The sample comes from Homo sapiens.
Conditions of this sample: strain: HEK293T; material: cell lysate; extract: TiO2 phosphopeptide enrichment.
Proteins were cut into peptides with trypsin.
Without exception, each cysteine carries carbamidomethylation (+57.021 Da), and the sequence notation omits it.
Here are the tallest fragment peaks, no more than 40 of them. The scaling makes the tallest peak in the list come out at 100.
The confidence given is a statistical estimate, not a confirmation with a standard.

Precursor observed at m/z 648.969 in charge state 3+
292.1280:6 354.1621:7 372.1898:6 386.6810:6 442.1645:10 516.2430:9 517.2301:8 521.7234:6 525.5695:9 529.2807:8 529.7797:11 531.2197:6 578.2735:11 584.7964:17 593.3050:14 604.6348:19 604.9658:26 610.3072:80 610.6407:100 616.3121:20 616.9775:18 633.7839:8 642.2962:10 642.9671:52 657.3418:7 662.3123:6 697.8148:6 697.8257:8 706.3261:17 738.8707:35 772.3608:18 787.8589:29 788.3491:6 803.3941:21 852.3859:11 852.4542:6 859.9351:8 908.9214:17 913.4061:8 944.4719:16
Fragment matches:
YQ internal	292.1280
b3-NH3	354.1621
y3	442.1645
b4-H2O	516.2430
b4-NH3	517.2301
y8(2+)	521.7234
y9-H3PO4(2+)	529.2807
y9(2+)	578.2735
y10-H3PO4(2+)	593.3050
prec-H3PO4(3+)	616.3121
y10-NH3(2+)	633.7839
y10(2+)	642.2962
prec-H2O(3+)	642.9671
y11-H3PO4(2+)	657.3418
b5	662.3123
y11-NH3(2+)	697.8148
y11(2+)	706.3261
y12-H3PO4(2+)	738.8707
b6-H2O	772.3608
y12(2+)	787.8589
y13-H3PO4(2+)	803.3941
y13(2+)	852.3859
y14-H3PO4(2+)	859.9351
y14(2+)	908.9214
y7	913.4061
y8-H3PO4	944.4719
Proposed peptides:
1. QLEYQQLEDDKLS[Phospho]QK (confidence 99%)
Modifications: phosphorylation on S13 | Elemental formula: C80H130N21O33P | Matched intensity: 54% | Cleavages seen: 9 of 14 | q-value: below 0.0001 | Protein match: Band 4.1-like protein 3 (EPB41L3, Q9Y2J2) | Residues: 76-90 | Precursor neutral mass: 1943.885 Da